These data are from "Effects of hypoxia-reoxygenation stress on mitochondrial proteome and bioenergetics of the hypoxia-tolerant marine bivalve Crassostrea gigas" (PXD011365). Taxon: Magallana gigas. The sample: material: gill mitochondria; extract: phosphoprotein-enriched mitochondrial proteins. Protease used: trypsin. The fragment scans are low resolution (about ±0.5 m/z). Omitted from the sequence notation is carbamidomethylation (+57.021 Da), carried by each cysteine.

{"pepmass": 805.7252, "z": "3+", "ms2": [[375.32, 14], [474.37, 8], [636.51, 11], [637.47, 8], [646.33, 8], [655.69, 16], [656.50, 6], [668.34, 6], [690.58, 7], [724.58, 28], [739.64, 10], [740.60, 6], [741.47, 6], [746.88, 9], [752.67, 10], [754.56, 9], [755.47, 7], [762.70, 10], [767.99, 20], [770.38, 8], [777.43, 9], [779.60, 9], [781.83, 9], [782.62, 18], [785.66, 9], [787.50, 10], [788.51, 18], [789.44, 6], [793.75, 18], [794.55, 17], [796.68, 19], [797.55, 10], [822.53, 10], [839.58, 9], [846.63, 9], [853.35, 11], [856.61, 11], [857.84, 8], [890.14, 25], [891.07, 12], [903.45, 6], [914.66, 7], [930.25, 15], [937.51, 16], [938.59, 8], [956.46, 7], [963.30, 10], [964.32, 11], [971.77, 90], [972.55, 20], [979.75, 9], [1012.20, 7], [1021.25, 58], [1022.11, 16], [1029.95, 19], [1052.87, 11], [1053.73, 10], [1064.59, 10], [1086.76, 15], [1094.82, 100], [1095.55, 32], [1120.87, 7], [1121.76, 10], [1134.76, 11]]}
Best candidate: NLFVYTDDPKDAVDWYNAIR 99%
Mods: none
Formula: C111H159N27O34
Explained intensity: 48%
Cleavages seen: 13 of 19
Measured neutral mass: 2414.154 Da
Stretches of unproven order: P9-A12, Y16-A18, I19-R20
Labelled peaks:
y5+	636.51
y6+	822.53
y7+	937.51
y12++	724.58
y13++	781.83
y14++	839.58
y15++	890.14
y17++	1021.25
y18++	1094.82
y19+++	767.99
b3+	375.32
b4+	474.37
b7+	853.35
b12++	690.58
b18++	1064.59
y17-H2O++	1012.20
b14-H2O++	788.51
y16++ or b16++	971.77
y7+ isotope	938.59